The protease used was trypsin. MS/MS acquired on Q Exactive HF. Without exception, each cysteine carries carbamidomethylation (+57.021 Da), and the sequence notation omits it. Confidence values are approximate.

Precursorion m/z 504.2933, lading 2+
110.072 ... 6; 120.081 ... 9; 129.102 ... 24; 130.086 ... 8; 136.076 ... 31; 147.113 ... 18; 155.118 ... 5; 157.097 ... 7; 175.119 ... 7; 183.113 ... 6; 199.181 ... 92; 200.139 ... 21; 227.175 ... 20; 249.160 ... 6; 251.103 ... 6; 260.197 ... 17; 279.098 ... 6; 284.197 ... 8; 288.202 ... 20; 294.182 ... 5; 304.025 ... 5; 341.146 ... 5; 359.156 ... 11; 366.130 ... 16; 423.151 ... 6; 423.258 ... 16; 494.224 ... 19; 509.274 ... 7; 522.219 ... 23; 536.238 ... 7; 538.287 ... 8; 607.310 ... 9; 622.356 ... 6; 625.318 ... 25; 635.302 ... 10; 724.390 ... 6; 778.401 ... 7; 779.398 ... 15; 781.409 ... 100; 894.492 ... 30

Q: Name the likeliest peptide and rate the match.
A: ILGVSDYIK - 99%

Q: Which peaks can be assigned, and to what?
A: 129.10 [y1-H2O], 130.09 [y1-NH3], 136.08 [imm. Y], 147.11 [y1], 157.10 [int(GV)], 199.18 [a2], 227.18 [b2], 251.10 [int(DY-CO)], 260.20 [y2], 279.10 [int(DY)], 284.20 [b3], 359.16 [int(GVSD)], 366.13 [int(SDY)], 423.26 [y3], 538.29 [y4], 607.31 [y5-H2O], 625.32 [y5], 724.39 [y6], 781.41 [y7], 894.49 [y8]

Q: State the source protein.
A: Cell shape-determining protein MreC (mreC, A0AAI8QI66), residues 30 to 38.